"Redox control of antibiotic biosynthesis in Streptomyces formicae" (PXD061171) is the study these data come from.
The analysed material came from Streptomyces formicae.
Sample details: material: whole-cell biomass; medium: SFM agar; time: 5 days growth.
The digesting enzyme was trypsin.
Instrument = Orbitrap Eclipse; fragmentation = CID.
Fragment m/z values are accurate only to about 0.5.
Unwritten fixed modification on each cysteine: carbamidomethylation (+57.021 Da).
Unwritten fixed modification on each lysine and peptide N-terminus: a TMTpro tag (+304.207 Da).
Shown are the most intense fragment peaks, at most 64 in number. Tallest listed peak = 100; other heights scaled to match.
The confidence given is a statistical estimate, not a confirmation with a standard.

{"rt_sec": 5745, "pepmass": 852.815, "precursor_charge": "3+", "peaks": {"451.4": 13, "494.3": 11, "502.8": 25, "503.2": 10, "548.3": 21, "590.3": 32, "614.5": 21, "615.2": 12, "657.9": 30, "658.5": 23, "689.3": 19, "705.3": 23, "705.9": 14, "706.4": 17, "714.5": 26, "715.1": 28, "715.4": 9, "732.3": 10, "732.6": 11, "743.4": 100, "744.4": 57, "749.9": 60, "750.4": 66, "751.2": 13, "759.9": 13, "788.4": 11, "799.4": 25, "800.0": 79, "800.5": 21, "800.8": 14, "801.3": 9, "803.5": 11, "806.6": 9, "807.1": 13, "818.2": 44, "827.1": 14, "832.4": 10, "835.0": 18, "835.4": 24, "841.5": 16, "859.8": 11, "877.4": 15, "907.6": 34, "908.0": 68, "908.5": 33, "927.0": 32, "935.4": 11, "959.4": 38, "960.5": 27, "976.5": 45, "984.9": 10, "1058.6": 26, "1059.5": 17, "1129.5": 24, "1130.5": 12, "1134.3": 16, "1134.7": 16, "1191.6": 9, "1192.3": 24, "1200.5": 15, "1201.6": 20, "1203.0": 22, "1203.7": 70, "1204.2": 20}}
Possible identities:
1. RLLGLEGALSLAVTDPIQDDR (very high)
Modified residues: only the fixed ones; Calculated monoisotopic mass: 2555.4244 Da; Intensity explained: 39%; Backbone bonds with an ion: 9 of 20; Protein's organism: Streptomyces formicae; Neutral mass: 2555.423 Da; Residues the ladder does not order: R1-L3, G4-L9, T14-D15, P16-D19
Peak assignments:
b9 2+: 614.5
b10 2+: 657.9
b11 2+: 714.5
y6: 743.4
y6 isotope: 744.4
b12 2+: 750.4
b13 2+: 800.0
b15 2+: 908.0
y18 2+: 935.4
y8: 959.4
y8 isotope: 960.5
y9: 1058.6
y9 isotope: 1059.5
y10: 1129.5
y10 isotope: 1130.5
b19 2+: 1134.3
b20 2+: 1191.6